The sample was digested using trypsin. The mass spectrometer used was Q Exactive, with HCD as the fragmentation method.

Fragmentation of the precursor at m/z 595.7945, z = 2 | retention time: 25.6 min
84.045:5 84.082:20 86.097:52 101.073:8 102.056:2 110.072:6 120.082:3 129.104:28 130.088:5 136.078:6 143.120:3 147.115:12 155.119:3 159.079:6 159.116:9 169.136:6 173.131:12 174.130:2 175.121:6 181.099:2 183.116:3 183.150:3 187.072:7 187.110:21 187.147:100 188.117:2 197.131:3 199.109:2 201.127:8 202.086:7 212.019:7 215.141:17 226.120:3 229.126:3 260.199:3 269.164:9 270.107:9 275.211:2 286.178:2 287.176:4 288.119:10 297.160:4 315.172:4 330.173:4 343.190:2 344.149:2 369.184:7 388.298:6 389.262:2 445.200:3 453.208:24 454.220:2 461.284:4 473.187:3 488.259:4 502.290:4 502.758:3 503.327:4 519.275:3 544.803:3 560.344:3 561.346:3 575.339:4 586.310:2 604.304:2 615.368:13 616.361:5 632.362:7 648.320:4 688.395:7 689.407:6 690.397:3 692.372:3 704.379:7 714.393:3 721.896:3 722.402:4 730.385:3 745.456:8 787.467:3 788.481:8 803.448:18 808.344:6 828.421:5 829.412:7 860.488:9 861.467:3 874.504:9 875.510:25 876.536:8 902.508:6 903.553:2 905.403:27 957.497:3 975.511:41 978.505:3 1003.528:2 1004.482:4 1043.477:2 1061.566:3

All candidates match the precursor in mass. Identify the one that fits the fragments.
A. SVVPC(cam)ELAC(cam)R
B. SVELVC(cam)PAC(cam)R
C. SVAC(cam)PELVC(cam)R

A, which is SVVPC(cam)ELAC(cam)R.

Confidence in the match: very high, 99%
Labelled peaks:
mz,ion
84.05,E-H2O immonium
86.10,L/I immonium
102.06,E immonium
159.12,a2
175.12,y1
187.11,b2
286.18,b3
453.21,y7(2+)
519.28,y4
648.32,y5
808.34,y6
905.40,y7
1004.48,y8